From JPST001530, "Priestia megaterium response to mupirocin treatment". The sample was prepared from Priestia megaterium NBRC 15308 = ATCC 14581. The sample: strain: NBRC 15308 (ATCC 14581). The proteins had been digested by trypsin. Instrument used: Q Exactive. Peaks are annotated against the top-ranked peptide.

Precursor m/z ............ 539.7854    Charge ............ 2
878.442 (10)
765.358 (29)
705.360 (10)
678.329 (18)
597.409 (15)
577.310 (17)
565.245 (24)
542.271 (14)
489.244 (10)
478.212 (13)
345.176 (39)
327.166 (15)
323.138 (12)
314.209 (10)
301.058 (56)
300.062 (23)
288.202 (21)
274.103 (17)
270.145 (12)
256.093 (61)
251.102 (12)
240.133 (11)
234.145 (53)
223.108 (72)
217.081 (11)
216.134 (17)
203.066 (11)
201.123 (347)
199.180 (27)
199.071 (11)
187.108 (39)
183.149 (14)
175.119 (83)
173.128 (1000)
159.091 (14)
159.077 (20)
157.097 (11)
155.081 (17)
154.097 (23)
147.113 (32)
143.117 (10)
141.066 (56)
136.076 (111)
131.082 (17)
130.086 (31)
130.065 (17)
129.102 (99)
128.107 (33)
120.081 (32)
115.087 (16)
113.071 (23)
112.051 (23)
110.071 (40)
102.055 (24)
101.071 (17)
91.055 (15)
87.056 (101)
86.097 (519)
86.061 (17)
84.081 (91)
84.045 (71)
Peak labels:
147.11  y1 +K
234.15  y2 +S
478.21  y4 +DE
565.25  y5 +S
678.33  y6 +L
765.36  y7 +S
878.44  y8 +L
201.12  b2 +SL
314.21  b3 +L
129.10  y1-18
130.09  y1-17
216.13  y2-18
345.18  y3-18
173.13  a2
199.07  ES-18 internal
203.07  SD internal
217.08  ES internal
84.05  immonium E-18
84.08  immonium K-17
86.10  immonium L/I
102.06  immonium E
Call: SLLSLSDESK
Posterior probability: 0.99
Close rivals: none
Modifications: none | Theoretical neutral mass: 1077.5554 Da | Precursor mass error: +0.8 ppm | Intensity explained: 68% | Backbone bonds with an ion: 7 of 9 | Observed mass: 1077.556 Da